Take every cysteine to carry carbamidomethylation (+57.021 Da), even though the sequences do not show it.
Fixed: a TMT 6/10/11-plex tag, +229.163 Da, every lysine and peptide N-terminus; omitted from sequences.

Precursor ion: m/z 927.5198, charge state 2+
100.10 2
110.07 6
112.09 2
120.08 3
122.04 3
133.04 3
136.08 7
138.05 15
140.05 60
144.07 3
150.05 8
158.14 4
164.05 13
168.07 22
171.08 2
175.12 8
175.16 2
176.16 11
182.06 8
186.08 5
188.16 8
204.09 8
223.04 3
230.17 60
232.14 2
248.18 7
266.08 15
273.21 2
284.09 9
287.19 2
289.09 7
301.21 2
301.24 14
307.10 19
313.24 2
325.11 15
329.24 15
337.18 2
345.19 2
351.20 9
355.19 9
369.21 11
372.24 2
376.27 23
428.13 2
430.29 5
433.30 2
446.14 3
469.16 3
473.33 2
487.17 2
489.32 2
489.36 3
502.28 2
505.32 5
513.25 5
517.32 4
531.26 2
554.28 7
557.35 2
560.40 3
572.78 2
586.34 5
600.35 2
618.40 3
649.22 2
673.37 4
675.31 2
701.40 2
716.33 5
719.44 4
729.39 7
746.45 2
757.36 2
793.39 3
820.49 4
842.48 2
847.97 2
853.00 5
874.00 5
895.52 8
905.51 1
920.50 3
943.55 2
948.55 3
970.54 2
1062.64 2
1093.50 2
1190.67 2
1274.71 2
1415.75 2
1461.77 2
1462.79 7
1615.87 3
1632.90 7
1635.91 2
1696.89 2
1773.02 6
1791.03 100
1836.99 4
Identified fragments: 230.17 tag ion, 301.24 a1, 329.24 b1, 376.27 y1, 430.29 b2, 489.32 a3, 505.32 y2, 517.32 b3, 600.35 b4-CH4SO, 618.40 y3, 719.44 y4, 729.39 b5-CH4SO, 793.39 b5, 820.49 y5, 842.48 b6-CH4SO, 895.52 precursor-CH4SO++, 948.55 y6, 970.54 b7-CH4SO, 1190.67 y8
Best hit: VTSM(+15.99)EIQTTIEK, probability 90%
Modifications: oxidation on M4
Formula: C74[13C]8H142N16[15N]2O27S
Mass error: +1.6 ppm
Matched intensity: 24%
Cleavages seen: 11 of 11
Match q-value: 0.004
Order taken from the database: none

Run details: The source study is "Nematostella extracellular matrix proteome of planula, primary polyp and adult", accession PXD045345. Species of origin: Nematostella vectensis. Recorded for this sample: material: decellularized mesoglea (extracellular matrix). The digestion used trypsin. Spectrometer: Q Exactive.